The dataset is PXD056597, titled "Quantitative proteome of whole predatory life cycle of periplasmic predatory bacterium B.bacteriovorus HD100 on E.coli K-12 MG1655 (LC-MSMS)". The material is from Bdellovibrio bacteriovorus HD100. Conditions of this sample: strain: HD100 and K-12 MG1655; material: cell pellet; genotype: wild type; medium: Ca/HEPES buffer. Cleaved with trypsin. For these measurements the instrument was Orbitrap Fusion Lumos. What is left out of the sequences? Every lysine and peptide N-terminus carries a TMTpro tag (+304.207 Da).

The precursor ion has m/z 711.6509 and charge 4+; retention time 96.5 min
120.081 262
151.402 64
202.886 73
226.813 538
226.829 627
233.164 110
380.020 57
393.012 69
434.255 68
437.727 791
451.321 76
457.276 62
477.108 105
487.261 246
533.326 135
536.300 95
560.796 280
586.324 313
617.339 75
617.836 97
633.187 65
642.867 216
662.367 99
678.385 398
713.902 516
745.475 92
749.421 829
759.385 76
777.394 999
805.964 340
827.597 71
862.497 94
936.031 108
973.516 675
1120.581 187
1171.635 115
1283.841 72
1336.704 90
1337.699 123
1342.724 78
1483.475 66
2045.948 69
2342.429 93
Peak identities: 120.08: immonium F, 434.26: b1+, 451.32: y1+, 533.33: b2+, 586.32: y7++, 642.87: y8++, 662.37: b3+, 678.39: y9++, 713.90: y10++, 749.42: y11++, 759.39: b4-H2O+, 777.39: b4+, 805.96: y12++, 862.50: y13++, 936.03: y14++, 973.52: b6+, 1120.58: b7+, 1171.64: y7+
ID: EVEDPVFLIAAAITAYNDRK
Confidence: 0.99
Elemental formula: C117[13C]14H209N27[15N]4O38
Calculated monoisotopic mass: 2842.5726 Da
Mass error: +0.7 ppm
Intensity explained: 57%
Bonds covered: 13 of 19
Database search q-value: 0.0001
Species: Bdellovibrio bacteriovorus
Observed mass: 2842.574 Da